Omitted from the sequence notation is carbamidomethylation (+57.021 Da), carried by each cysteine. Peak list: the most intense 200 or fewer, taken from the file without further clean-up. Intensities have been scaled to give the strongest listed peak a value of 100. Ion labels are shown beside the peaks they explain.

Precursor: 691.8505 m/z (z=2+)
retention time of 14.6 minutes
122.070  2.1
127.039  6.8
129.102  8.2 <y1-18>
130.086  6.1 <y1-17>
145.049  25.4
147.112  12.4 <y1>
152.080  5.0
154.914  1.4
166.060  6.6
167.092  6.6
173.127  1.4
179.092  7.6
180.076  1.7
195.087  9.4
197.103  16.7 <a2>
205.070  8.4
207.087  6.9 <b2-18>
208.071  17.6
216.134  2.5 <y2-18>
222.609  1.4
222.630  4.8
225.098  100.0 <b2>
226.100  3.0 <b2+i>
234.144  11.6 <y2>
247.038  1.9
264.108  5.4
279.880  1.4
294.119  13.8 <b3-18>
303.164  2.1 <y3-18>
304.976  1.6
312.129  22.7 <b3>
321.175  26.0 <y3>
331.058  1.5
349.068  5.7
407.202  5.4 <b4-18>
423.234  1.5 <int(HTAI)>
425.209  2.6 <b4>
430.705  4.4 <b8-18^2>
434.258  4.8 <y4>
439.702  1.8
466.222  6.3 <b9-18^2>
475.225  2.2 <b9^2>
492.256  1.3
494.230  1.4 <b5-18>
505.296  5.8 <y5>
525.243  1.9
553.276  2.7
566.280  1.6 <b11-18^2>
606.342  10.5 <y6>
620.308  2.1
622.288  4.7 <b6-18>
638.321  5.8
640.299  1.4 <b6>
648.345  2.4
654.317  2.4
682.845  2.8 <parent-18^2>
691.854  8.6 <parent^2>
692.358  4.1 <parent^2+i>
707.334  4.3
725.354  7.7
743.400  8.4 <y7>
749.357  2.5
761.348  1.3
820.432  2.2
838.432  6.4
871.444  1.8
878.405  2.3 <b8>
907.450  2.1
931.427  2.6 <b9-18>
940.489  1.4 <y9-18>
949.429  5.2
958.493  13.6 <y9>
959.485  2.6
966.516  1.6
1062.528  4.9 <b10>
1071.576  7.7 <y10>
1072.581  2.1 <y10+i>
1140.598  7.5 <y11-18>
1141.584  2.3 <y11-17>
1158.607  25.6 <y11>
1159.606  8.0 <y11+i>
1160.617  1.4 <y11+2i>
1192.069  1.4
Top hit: SHSLSQHTAISSK
Assignment confidence: 99%
Next best: none
Elemental formula: C57H95N19O21 | Bond coverage: 10 of 12 | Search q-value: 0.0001 | Measured neutral mass: 1381.686 Da | Order not fixed by the main ion series: S1-H2, S5-Q6

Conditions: Taxonomy: Mus musculus. Sample conditions: material: male germ cells; fraction: fraction 3. Enzyme used for proteolysis: trypsin. MS2 spectra: HCD, acquired on Q Exactive HF.